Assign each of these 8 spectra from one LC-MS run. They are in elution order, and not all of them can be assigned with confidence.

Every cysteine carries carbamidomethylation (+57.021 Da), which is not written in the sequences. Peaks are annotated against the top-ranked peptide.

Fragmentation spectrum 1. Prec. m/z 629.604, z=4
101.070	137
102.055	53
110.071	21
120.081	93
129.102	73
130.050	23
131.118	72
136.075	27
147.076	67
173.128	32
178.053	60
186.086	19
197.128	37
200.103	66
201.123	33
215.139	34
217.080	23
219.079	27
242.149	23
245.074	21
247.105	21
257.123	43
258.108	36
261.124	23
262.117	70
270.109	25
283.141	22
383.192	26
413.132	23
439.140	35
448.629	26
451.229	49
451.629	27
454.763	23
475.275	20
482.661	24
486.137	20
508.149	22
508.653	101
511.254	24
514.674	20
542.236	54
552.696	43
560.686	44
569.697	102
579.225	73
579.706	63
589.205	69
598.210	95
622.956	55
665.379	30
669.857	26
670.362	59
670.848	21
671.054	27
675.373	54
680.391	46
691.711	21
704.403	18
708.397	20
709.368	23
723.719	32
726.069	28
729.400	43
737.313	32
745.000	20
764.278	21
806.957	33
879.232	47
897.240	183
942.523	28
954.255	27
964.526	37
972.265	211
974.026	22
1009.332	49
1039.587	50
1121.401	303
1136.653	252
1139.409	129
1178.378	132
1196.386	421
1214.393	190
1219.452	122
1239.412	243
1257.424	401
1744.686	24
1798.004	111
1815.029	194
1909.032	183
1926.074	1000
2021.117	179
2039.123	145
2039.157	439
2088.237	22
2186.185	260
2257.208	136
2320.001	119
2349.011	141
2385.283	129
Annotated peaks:
131.118 → y1
262.117 → b2
806.957 → b15^2
1798.004 → b17
1926.074 → b18
2039.157 → b19
680.391 → b19^3
2186.185 → b20
729.400 → b20^3
2257.208 → b21
2385.283 → b22
242.149 → y2-NH3
1909.032 → b18-NH3
2021.117 → b19-H2O
257.123 → int(AAN)
101.070 → imm(Q)
120.081 → imm(F)
Putative peptide: FNIDKAKNLRAKAAANAQLM(ox)AQI-(amid)
Probability correct: 0.85
Alternatives: something unlisted, 0.15
Modified residues: oxidation on M20 and amidation on the C-terminus | Backbone bonds with an ion: 8 of 22 | Protein: Urocortin-3 (Ucn3, Q924A4) | Protein's organism: Mus musculus | Order not shown by the fragments: F1-N2, I3-A15, N16-A17

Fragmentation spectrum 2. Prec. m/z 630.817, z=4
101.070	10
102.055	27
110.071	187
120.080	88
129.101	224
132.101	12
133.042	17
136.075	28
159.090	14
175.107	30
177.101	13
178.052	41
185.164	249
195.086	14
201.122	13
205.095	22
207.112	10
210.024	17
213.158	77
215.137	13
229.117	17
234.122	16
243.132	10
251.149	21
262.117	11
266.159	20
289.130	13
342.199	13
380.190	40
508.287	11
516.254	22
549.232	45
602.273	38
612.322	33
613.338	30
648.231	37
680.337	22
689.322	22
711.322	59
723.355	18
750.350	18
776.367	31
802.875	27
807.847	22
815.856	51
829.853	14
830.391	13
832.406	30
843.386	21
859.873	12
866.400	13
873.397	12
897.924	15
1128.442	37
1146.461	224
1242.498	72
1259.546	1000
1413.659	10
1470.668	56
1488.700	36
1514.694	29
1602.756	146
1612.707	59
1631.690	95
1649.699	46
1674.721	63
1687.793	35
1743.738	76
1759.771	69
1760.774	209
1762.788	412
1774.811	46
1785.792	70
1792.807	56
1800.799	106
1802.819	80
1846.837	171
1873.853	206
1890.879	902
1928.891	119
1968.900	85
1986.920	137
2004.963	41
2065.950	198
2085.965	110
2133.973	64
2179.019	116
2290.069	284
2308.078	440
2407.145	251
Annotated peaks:
175.107 → y2
516.254 → y5
843.386 → y16^2
1800.799 → y17
1928.891 → y18
2065.950 → y19
689.322 → y19^3
2179.019 → y20
2308.078 → y21
2407.145 → y22
213.158 → b2
342.199 → b3
2290.069 → y21-H2O
185.164 → a2
262.117 → int(GFG)
380.190 → int(ELH)
508.287 → int(ELHK)
101.070 → imm(Q)
102.055 → imm(E)
110.071 → imm(H)
120.080 → imm(F)
Putative peptide: LVELHKDGEEEARQVAAEHGFGV
Probability correct: 0.90
Modified residues: none | Backbone bonds with an ion: 9 of 22 | Protein: Neuroendocrine convertase 2 (Pcsk2, P21661) | Protein's organism: Mus musculus | Order not shown by the fragments: G8-E18, H19-F21, G22-V23

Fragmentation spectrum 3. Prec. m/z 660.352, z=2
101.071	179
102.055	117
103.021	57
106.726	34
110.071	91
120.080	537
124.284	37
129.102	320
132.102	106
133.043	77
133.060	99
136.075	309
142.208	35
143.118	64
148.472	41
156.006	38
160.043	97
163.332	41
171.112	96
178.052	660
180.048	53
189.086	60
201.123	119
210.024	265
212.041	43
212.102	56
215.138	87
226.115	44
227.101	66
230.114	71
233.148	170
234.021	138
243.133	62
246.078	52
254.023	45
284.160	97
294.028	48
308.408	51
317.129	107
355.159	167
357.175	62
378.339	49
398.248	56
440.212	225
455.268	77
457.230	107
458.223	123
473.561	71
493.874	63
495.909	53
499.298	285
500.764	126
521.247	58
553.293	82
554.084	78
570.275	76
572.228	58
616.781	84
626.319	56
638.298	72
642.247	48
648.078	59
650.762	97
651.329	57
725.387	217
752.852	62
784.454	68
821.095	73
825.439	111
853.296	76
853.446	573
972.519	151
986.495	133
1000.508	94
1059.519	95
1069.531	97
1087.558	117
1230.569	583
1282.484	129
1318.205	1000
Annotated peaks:
132.102 → y1
233.148 → y2
398.248 → b3
499.298 → b4
725.387 → b6
853.446 → b7
1000.508 → b8
500.764 → b8^2
1087.558 → b9
215.138 → y2-H2O
1069.531 → b9-H2O
972.519 → a8
355.159 → int(PEQ)
101.071 → imm(Q)
102.055 → imm(E)
120.080 → imm(F)
Putative peptide: RQLTPEQFSTL
Probability correct: 0.90
Alternatives: TQDLPARAFSLT, 0.05
More than one peptide fits the precursor and some of the fragments.
Modified residues: none | Backbone bonds with an ion: 7 of 10 | Order not shown by the fragments: R1-L3, P5-E6

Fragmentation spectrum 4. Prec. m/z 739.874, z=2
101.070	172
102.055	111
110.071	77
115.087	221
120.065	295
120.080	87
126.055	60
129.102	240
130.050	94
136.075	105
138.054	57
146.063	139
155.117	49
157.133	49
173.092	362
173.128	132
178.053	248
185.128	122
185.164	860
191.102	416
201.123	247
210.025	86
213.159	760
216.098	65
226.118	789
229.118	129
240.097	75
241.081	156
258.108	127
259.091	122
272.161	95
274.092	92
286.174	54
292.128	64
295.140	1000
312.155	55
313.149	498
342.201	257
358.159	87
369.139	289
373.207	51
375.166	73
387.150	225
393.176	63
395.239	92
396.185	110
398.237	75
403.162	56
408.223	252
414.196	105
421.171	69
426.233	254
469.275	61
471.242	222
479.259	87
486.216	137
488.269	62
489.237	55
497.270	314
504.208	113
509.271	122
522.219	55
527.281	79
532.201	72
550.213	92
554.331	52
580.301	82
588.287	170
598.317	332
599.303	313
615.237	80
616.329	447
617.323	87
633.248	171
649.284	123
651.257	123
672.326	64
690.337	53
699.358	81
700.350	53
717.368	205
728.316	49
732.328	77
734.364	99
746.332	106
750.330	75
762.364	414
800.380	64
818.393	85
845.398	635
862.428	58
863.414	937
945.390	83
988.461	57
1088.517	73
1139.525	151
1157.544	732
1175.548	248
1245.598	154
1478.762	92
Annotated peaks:
120.065 → y1
191.102 → y2
616.329 → y6
717.368 → y7
213.159 → b2
342.201 → b3
471.242 → b4
599.303 → b5
762.364 → b6
863.414 → b7
1088.517 → b9
1175.548 → b10
102.055 → y1-H2O
173.092 → y2-H2O
286.174 → y3-H2O
373.207 → y4-H2O
598.317 → y6-H2O
699.358 → y7-H2O
700.350 → y7-NH3
862.428 → y8-H2O
845.398 → b7-H2O
1157.544 → b10-H2O
185.164 → a2
734.364 → a6
157.133 → int(LA-CO)
173.128 → int(SL-CO)
185.128 → int(LA)
201.123 → int(SL)
216.098 → int(QS)
226.118 → int(PQ)
229.118 → int(VE)
240.097 → int(EQ-H2O)
241.081 → int(EE-H2O)
258.108 → int(EQ)
259.091 → int(EE)
272.161 → int(SLA)
292.128 → int(QY)
295.140 → int(PQS-H2O)
313.149 → int(PQS)
358.159 → int(VEE)
369.139 → int(EEQ-H2O)
375.166 → int(QYT-H2O)
387.150 → int(EEQ)
393.176 → int(QYT)
403.162 → int(EQY-H2O)
414.196 → int(TPQS)
421.171 → int(EQY)
426.233 → int(PQSL)
486.216 → int(VEEQ)
497.270 → int(PQSLA)
522.219 → int(EQYT)
550.213 → int(EEQY)
101.070 → imm(Q)
136.075 → imm(Y)
Putative peptide: IVEEQYTPQSLAT
Probability correct: 0.99
Modified residues: none | Backbone bonds with an ion: 10 of 12 | Order not shown by the fragments: I1-V2, P8-Q9

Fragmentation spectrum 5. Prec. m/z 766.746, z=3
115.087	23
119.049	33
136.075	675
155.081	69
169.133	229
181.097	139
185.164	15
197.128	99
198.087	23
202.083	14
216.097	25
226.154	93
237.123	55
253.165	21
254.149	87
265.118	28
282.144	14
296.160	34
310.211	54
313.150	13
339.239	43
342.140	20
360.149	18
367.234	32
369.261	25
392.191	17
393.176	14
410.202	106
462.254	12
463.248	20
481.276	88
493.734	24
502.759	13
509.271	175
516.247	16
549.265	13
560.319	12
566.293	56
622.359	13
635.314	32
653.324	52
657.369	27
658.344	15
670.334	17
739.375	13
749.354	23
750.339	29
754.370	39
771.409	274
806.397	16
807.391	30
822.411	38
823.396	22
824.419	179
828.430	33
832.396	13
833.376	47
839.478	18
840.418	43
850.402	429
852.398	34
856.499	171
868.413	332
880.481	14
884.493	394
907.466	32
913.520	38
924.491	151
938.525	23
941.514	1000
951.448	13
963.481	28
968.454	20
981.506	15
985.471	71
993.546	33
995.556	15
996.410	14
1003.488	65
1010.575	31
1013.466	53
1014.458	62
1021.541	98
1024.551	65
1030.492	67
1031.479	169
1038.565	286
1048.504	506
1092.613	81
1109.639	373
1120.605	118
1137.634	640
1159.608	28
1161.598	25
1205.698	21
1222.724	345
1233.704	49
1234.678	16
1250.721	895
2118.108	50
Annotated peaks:
181.097 → y1
282.144 → y2
951.448 → y9
1048.504 → y10
1161.598 → y11
369.261 → b3
657.369 → b6
771.409 → b7
884.493 → b8
941.514 → b9
1038.565 → b10
1137.634 → b11
1250.721 → b12
2118.108 → b21
1030.492 → y10-H2O
1031.479 → y10-NH3
924.491 → b9-NH3
462.254 → b9-H2O^2
1021.541 → b10-NH3
1120.605 → b11-NH3
560.319 → b11-H2O^2
1233.704 → b12-NH3
185.164 → a2
856.499 → a8
913.520 → a9
1010.575 → a10
1109.639 → a11
1222.724 → a12
155.081 → int(GP)
169.133 → int(PV-CO)
197.128 → int(PV)
198.087 → int(TN-H2O)
202.083 → int(SN)
216.097 → int(TN)
254.149 → int(GPV)
296.160 → int(PPT)
310.211 → int(PVL)
313.150 → int(PTN)
360.149 → int(GSNT)
367.234 → int(LGPV)
410.202 → int(PPTN)
509.271 → int(PPTNV)
566.293 → int(PPTNVG)
136.075 → imm(Y)
Putative peptide: LVRSSNNLGPVLPPTNVGSNTY-(amid)
Probability correct: 0.75
Alternatives: LVRSSNNLGPVLPTPNVGSNTY-(amid), 0.25
Two adjacent residues could be the other way round.

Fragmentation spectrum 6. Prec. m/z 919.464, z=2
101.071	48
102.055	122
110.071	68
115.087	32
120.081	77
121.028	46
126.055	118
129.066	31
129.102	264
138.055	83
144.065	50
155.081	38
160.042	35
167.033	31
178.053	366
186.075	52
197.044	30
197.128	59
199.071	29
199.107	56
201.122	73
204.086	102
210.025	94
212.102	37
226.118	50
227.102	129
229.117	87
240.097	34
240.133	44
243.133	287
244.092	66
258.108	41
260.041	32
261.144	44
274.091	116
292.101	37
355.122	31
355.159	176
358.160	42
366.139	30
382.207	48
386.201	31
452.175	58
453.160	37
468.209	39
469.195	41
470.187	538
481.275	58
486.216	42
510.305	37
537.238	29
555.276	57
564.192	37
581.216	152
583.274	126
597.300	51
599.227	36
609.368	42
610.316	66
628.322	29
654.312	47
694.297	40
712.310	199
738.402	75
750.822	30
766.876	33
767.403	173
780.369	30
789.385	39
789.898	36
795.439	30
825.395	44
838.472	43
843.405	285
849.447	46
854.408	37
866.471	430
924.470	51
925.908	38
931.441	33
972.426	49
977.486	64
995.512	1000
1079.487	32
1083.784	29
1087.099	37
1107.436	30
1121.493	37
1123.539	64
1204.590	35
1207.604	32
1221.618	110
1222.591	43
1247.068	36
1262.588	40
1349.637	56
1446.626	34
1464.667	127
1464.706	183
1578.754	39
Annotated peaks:
261.144 → y2
843.405 → y7
129.066 → b2
258.108 → b3
386.201 → b4
597.300 → b6
654.312 → b7
767.403 → b8
866.471 → b9
995.512 → b10
1221.618 → b12
1464.706 → b14
789.385 → b15^2
243.133 → y2-H2O
825.395 → y7-H2O
240.097 → b3-H2O
849.447 → b9-NH3
977.486 → b10-H2O
1204.590 → b12-NH3
101.071 → a2
838.472 → a9
355.159 → int(PEQ)
358.160 → int(DLE)
382.207 → int(PNGL)
470.187 → int(PEQD)
481.275 → int(PNGLV)
486.216 → int(EQDL)
583.274 → int(PEQDL)
610.316 → int(PNGLVE)
712.310 → int(PEQDLE)
102.055 → imm(E)
Putative peptide: AGEKPNGLVEPEQDLEL
Probability correct: 0.99
Modified residues: none | Backbone bonds with an ion: 11 of 16 | Protein: Secretogranin-2 (Scg2, Q03517) | Protein's organism: Mus musculus | Order not shown by the fragments: A1-G2, P5-N6, P11-E12, Q13-D14, E16-L17

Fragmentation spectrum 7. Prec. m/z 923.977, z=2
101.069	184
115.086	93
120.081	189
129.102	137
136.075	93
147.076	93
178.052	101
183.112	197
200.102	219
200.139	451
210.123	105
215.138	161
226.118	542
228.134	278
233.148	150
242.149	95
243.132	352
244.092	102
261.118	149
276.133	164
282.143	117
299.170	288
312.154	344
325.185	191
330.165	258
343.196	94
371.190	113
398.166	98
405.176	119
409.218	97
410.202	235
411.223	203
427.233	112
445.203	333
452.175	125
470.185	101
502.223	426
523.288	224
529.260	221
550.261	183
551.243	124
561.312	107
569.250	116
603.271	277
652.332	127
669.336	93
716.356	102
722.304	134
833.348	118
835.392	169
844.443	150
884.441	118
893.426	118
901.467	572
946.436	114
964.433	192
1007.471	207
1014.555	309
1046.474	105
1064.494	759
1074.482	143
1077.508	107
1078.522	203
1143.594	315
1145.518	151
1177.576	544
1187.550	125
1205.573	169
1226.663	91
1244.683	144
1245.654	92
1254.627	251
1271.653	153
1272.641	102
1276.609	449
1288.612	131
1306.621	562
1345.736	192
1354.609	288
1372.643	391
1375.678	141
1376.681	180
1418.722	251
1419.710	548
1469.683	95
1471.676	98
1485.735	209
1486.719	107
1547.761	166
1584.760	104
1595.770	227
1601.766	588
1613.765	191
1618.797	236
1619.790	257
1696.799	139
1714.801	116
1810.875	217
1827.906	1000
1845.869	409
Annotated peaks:
147.076 → y1
261.118 → y2
445.203 → y4
502.223 → y5
603.271 → y6
716.356 → y7
844.443 → y8
901.467 → y9
1014.555 → y10
1143.594 → y11
1271.653 → y12
1418.722 → y13
243.132 → b2
330.165 → b3
1244.683 → b11
1345.736 → b12
244.092 → y2-NH3
884.441 → y9-NH3
1254.627 → y12-NH3
312.154 → b3-H2O
411.223 → b4-H2O
1226.663 → b11-H2O
215.138 → a2
371.190 → int(QEL)
405.176 → int(FQE)
101.069 → imm(Q)
120.081 → imm(F)
Putative peptide: LESVFQELGKLTGPSNQ
Probability correct: 0.99
Modified residues: none | Backbone bonds with an ion: 14 of 16 | Protein: Secretogranin-2 (Scg2, Q03517) | Protein's organism: Mus musculus | Order not shown by the fragments: L1-E2, P14-S15

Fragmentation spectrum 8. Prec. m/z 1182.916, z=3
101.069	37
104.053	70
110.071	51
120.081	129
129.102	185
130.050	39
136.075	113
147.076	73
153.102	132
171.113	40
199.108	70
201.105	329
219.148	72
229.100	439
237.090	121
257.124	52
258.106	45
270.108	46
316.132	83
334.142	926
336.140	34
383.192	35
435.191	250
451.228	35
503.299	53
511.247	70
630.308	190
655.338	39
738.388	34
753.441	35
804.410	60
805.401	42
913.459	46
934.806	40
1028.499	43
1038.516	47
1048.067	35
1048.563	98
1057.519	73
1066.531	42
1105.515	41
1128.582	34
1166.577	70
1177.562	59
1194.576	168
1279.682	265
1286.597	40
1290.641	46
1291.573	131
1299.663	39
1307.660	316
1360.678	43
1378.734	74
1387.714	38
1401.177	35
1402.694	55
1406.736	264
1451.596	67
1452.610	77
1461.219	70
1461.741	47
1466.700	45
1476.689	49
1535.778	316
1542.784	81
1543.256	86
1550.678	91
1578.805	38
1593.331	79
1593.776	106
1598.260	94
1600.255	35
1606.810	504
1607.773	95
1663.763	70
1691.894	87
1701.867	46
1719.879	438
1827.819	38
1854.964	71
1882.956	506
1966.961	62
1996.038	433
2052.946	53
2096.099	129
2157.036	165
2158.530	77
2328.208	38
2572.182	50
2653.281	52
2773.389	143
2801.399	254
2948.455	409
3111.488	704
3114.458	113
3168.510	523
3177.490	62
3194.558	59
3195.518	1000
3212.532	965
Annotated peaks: none
Putative peptide: no reliable match

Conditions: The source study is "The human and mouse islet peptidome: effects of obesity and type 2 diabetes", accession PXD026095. The study covers Homo sapiens and Mus musculus. Peptides analyzed as is, no protease digest. Instrument of acquisition: Q Exactive.